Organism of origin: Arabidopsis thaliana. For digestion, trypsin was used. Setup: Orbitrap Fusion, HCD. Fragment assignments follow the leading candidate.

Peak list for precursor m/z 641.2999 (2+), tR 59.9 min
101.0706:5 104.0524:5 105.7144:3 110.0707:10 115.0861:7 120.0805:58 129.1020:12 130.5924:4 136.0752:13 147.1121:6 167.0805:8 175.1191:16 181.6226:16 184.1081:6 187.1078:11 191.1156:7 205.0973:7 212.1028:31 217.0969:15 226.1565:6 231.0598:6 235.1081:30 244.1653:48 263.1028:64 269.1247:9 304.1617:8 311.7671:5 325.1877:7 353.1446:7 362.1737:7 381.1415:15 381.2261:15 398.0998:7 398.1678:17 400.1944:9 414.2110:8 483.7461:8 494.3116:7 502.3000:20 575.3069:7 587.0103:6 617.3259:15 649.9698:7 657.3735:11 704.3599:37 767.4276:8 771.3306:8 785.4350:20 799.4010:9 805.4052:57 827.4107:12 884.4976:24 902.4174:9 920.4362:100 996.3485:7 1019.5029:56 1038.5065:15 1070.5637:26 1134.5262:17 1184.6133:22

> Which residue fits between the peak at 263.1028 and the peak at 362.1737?
The residue matching the gap of 99.0709 is valine (V), residue mass 99.0684.

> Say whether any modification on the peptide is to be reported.
The answer is no.

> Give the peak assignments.
120.0805 -> F immonium, 175.1191 -> y1, 235.1081 -> a2, 263.1028 -> b2, 304.1617 -> y2, 362.1737 -> b3, 502.3000 -> y4, 617.3259 -> y5, 704.3599 -> y6, 805.4052 -> y7, 902.4174 -> y8-H2O, 920.4362 -> y8, 1019.5029 -> y9, 1134.5262 -> y10

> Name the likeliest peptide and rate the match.
FDVDTSDVVER
Estimated probability: 99%